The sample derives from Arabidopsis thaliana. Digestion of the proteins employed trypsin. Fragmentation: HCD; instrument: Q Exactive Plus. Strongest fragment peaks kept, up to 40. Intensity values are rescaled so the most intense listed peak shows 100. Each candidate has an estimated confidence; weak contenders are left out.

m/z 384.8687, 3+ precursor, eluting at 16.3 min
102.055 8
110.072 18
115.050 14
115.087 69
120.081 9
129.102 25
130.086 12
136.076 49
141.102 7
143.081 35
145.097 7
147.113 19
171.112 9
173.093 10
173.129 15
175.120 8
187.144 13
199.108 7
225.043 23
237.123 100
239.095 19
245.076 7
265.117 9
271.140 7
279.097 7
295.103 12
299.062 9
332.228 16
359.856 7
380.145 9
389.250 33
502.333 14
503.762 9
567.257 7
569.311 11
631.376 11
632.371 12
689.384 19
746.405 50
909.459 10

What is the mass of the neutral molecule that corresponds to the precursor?
It comes to 1151.584 Da, via (m/z − 1.00728) × 3.

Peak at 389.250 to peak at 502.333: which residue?
Observed 113.083, residue mass 113.084, matched to leucine or isoleucine (L/I).

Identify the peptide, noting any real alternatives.
  AATYDEIK[GG]K, 0.99

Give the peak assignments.
  147.113 y1
  389.250 y2
  502.333 y3
  631.376 y4
  746.405 y5
  909.459 y6
  143.081 b2
  129.102 y1-H2O
  130.086 y1-NH3
  115.087 a2
  145.097 int AT-CO
  173.093 int AT
  237.123 int TY-CO
  245.076 int DE
  265.117 int TY
  279.097 int YD
  380.145 int TYD
  102.055 imm. E
  136.076 imm. Y

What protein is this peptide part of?
Glyceraldehyde-3-phosphate dehydrogenase GAPC2, cytosolic (GAPC2, Q9FX54), residues 256 to 264 (not unique: other genes encoding it, 4).

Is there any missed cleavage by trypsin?
No.

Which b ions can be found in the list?
b2.